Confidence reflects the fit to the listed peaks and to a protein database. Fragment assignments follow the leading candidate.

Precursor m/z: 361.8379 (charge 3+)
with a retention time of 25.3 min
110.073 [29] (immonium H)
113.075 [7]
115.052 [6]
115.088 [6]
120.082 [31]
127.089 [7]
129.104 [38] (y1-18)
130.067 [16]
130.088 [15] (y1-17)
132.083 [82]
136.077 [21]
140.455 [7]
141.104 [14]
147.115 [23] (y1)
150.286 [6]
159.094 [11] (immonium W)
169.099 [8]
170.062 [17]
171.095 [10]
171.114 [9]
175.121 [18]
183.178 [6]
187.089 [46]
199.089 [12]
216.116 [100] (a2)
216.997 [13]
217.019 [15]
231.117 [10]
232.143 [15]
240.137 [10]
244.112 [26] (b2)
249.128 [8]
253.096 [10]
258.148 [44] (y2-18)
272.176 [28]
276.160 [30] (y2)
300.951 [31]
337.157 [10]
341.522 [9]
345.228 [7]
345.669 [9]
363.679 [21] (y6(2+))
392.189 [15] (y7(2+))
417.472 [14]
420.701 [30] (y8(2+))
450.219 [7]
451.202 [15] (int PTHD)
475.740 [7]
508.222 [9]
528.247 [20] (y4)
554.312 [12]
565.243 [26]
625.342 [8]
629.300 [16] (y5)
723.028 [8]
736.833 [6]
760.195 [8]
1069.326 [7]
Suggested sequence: GWGGPTHDQ[+0.9840]K, almost certain, 99%
Mods: deamidation on Q9 | Chemical formula: C47H66N14O16 | Mass error: +12.7 ppm | Explained intensity: 41% | Bond coverage: 7 of 9 | Measured neutral mass: 1082.492 Da | Order not fixed by the main ion series: G1-W2, H7-D8

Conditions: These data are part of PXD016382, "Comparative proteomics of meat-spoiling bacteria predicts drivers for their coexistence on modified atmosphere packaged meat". Sample conditions: material: bacterial cells; medium: meat simulation medium; time: exponential growth phase. The digestion used trypsin. Acquired on Q Exactive HF-X with HCD.